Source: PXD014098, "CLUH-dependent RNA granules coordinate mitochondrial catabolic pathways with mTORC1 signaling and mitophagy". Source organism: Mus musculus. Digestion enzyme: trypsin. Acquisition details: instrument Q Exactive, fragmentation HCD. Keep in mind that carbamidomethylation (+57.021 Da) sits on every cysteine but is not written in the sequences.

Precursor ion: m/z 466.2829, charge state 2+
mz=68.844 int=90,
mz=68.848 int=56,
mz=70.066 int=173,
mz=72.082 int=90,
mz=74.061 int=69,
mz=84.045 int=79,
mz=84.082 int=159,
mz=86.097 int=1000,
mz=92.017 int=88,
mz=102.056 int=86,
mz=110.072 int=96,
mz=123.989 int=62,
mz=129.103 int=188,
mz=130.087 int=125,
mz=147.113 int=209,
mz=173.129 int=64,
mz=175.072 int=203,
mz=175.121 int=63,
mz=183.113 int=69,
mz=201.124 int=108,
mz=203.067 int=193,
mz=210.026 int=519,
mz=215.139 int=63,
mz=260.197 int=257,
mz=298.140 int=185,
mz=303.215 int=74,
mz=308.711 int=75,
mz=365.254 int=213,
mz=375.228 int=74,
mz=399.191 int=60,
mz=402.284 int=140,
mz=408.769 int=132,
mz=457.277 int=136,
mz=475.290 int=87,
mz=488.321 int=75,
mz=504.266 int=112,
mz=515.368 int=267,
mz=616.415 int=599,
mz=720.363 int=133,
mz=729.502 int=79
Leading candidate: DSLTLVRK
Conf.: 99%
Mods: none
Elemental formula: C40H74N12O13
Calculated mass: 930.5498 Da
Mass error: +1.5 ppm
Backbone bonds with an ion: 7 of 7
Protein match: Tissue factor (F3, P20352)
Protein positions: 161-168
Protein's organism: Mus musculus
Precursor neutral mass: 930.551 Da
Order not fixed by the main ion series: none
Assignments: [(147.113, "y1+"), (303.215, "y2+"), (402.284, "y3+"), (515.368, "y4+"), (616.415, "y5+"), (308.711, "y5++"), (729.502, "y6+"), (365.254, "y6++"), (408.769, "y7++"), (203.067, "b2+"), (129.103, "y1-H2O+"), (130.087, "y1-NH3+"), (298.140, "b3-H2O+"), (399.191, "b4-H2O+"), (175.072, "a2+"), (457.277, "precursor-H2O++"), (173.129, "int. SL-CO"), (183.113, "int. SL-H2O"), (201.124, "int. SL"), (215.139, "int. LT"), (72.082, "Imm-V"), (74.061, "Imm-T"), (84.082, "Imm-K-NH3"), (86.097, "Imm-L/I")]